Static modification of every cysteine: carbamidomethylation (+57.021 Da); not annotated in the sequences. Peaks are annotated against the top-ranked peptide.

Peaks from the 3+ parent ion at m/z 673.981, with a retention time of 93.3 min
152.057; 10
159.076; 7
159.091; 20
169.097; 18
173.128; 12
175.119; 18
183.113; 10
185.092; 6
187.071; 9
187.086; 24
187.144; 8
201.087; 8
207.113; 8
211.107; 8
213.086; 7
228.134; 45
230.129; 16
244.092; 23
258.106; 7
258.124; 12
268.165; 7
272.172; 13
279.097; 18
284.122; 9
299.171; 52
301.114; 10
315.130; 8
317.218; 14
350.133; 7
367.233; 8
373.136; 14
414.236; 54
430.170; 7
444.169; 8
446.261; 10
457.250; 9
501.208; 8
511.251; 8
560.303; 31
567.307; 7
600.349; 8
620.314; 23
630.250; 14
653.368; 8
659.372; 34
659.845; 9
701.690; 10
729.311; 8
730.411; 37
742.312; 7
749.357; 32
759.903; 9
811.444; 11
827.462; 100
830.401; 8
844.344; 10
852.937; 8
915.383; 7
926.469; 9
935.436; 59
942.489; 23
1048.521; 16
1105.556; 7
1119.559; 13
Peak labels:
159.091 imm(W)
230.129 a2
244.092 int. DGA
258.124 b2
268.165 int. PAV
284.122 int. DPA
301.114 int. NEG
317.218 y3
350.133 int. DAY
373.136 int. DGAE
414.236 y8++
430.170 b4
446.261 y4
501.208 b5
511.251 int. PAVNE
560.303 y5
630.250 b6
659.372 y6
730.411 y7
827.462 y8
844.344 b8
915.383 b9
942.489 y9
1105.556 y10
Proposed peptide: AWDGAEVDAYDPAVNEGLK (99%)
Elemental formula: C89H130N22O32
Calculated mass: 2018.9222 Da
Intensity explained: 46%
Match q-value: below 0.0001
Precursor neutral mass: 2018.921 Da

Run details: The study covers Alteromonas macleodii and Ruegeria pomeroyi DSS-3. Recorded for this sample: strain: DSS-3; material: cells; medium: glucose + acetate. Digestion of the proteins employed trypsin. The peptides were measured on Orbitrap Fusion.